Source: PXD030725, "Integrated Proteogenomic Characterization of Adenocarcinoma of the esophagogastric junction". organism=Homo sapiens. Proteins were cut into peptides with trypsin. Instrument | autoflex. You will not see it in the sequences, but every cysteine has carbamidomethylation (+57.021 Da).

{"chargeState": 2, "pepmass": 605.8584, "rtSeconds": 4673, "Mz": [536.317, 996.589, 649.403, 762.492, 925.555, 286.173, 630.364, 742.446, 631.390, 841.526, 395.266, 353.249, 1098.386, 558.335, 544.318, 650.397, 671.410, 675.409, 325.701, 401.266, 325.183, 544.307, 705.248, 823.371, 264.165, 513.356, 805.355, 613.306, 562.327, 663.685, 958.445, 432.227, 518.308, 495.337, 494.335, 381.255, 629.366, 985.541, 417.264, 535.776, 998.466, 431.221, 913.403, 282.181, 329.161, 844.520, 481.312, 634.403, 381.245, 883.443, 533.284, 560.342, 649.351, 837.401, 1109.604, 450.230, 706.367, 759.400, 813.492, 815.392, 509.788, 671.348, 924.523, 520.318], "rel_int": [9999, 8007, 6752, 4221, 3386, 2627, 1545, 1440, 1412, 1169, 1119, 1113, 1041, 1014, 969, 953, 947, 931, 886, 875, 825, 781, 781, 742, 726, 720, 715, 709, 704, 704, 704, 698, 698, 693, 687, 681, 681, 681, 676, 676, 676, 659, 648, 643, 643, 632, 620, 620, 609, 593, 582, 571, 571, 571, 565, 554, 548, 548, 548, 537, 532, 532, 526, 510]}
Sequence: TLAYLLPAIVH
ID confidence: almost certain, 99%
Modifications: none
Elemental formula: C59H95N13O14
Share of listed intensity explained: 51%
Taxon: Homo sapiens
Measured neutral mass: 1209.702 Da
Specificity: one end was not made by the enzyme
Residues the ladder does not order: T1-L2, P7-H11
Annotation: LPA internal at 282.181; b3 at 286.173; LLPA internal at 395.266; b4-H2O at 431.221; y5 at 536.317; b5-H2O at 544.318; b5 at 562.327; y6 at 649.403; b6 at 675.409; y7 at 762.492; y8 at 925.555; y9 at 996.589